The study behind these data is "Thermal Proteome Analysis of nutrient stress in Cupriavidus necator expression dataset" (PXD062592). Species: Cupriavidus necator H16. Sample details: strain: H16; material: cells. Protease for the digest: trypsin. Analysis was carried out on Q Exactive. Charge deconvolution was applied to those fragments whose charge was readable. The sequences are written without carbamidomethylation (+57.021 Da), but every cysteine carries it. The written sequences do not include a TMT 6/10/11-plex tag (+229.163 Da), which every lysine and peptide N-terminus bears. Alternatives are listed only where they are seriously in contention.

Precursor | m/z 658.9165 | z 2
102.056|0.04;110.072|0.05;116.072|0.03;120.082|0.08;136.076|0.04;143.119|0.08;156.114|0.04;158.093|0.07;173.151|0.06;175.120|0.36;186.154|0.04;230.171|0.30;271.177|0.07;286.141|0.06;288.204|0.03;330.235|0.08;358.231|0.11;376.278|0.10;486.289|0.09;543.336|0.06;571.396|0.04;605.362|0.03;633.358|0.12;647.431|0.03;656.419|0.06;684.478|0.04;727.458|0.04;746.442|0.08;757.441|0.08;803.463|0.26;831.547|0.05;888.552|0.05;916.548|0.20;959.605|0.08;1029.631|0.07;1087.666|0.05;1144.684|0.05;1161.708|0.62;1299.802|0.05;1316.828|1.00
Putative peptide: QQFLGLILR
Posterior probability: 99%
Formula: C59[13C]4H106N15[15N]O14
Calculated monoisotopic mass: 1315.8179 Da
Cleavages seen: 8 of 8
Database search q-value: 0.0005
Species: Cupriavidus necator
Measured neutral mass: 1315.818 Da
Labelled peaks: 175.120 is y1 | 288.204 is y2 | 571.396 is y5 | 684.478 is y6 | 831.547 is y7 | 959.605 is y8 | 358.231 is b1 | 486.289 is b2 | 633.358 is b3 | 746.442 is b4 | 803.463 is b5 | 916.548 is b6 | 1029.631 is b7 | 158.093 is y1-NH3 | 271.177 is y2-NH3 | 330.235 is a1 | 605.362 is a3 | 888.552 is a6 | 1316.828 is precursor | 120.082 is immonium F | 230.171 is cleaved tag